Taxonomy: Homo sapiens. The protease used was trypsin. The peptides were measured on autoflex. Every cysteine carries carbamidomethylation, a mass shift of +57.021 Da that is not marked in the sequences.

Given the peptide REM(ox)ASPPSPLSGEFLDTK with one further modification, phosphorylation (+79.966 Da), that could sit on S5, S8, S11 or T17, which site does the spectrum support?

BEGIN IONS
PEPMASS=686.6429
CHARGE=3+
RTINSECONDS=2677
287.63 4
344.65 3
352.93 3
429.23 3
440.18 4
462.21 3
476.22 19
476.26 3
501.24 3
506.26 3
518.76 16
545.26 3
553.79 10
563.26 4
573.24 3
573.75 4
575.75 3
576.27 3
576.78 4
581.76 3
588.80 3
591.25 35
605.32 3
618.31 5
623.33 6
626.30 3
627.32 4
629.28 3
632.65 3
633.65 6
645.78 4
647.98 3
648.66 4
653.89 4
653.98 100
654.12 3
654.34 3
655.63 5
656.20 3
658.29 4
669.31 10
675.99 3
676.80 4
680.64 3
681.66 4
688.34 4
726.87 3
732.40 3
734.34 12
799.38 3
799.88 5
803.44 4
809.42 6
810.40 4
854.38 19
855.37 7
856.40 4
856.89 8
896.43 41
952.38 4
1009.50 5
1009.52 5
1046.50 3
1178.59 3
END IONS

The modification sits at S8, so the peptide is REM(ox)ASPPS(ph)PLSGEFLDTK. S8, not S5, is consistent with b6^2 at 344.65, b5 at 591.25 and y13^2 at 734.34. ion(s): y10^2 at 553.79, y8 at 896.43 and y9 at 1009.52 | fits: S8 | does not fit: S11. Agreement with y10^2 at 553.79, y7 at 809.42 and y8 at 896.43 is found for S8 but not for T17.

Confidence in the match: secure
Ions assigned:
b6^2 344.65
b9-H3PO4^2 476.22
y10^2 553.79
a5 563.26
b5-H2O 573.24
b11-H3PO4^2 576.27
b11-H3PO4^2 M+1 576.78
b10^2 581.76
b5 591.25
y5-H2O 605.32
y5 623.33
precursor-H3PO4^3 653.98
b13-H3PO4^2 669.31
y12-H2O^2 676.80
precursor-H2O^3 680.64
y13^2 734.34
b15-H3PO4^2 799.38
b15-H3PO4^2 M+1 799.88
y7 809.42
b8-H3PO4 854.38
b16-H3PO4^2 856.89
y8 896.43
b8 952.38
y9 1009.52